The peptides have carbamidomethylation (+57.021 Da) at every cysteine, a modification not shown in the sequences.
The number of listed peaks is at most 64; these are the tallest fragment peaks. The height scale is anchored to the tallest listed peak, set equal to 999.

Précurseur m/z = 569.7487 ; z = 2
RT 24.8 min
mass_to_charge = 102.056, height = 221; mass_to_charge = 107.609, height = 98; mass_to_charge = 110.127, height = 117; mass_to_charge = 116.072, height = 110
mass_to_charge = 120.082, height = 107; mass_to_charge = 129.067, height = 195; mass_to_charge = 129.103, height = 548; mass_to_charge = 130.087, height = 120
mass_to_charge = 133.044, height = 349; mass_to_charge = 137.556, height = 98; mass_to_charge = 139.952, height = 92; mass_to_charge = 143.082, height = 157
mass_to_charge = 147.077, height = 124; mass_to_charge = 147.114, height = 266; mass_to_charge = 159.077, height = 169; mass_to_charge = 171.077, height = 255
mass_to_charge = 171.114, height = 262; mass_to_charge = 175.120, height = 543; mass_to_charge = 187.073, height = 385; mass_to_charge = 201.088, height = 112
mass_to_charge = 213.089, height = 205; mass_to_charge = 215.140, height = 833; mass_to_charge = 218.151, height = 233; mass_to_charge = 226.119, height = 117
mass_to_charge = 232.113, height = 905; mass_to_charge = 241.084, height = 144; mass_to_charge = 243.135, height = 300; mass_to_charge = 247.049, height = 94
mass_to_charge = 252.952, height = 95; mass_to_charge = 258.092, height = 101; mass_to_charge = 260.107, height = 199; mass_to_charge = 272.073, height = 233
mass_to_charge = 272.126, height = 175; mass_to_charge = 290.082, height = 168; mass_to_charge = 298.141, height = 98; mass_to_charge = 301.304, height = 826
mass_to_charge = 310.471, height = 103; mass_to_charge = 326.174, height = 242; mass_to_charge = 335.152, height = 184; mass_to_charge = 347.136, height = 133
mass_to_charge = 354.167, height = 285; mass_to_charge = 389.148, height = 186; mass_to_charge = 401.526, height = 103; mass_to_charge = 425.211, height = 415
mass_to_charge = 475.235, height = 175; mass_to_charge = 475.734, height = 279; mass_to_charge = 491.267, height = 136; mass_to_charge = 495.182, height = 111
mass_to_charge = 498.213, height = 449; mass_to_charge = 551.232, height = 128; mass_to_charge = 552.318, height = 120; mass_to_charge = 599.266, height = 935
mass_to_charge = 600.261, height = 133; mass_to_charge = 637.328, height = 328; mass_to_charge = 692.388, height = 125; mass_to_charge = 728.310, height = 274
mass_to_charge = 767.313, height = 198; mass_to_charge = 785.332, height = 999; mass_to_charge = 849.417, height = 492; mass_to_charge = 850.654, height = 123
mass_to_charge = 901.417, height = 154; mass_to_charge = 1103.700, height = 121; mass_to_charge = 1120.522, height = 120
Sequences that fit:
- [Gln->pyro-Glu]-QEIGETYCR	high, 99%
Modified residues: cyclisation to pyroglutamate on the N-terminus | Theoretical neutral mass: 1137.4761 Da | Precursor mass error: +5.9 ppm | Explained intensity: 31% | Cleavages seen: 7 of 8 | Species: Homo sapiens | Residues the ladder does not order: Q1-E2
Peak labels:
| m/z | ion |
|---|---|
| 102.056 | Imm-E |
| 133.044 | Imm-C(cam) |
| 175.120 | y1 |
| 213.089 | a2 |
| 241.084 | b2 |
| 326.174 | a3 |
| 335.152 | y2 |
| 354.167 | b3 |
| 498.213 | y3 |
| 599.266 | y4 |
| 600.261 | y4 M+1 |
| 728.310 | y5 |
| 785.332 | y6 |

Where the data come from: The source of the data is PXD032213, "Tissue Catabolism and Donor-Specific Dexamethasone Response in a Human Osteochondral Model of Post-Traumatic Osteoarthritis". Sampled organism(s): Homo sapiens. Sample details: material: explant culture medium; clinical group: normal (Collins grade 0-1); treatment: no treatment; time: pooled medium days 3-21; medium: low-glucose phenol red-free DMEM. The digestion used trypsin. Run on Q Exactive HF-X, fragmented with HCD.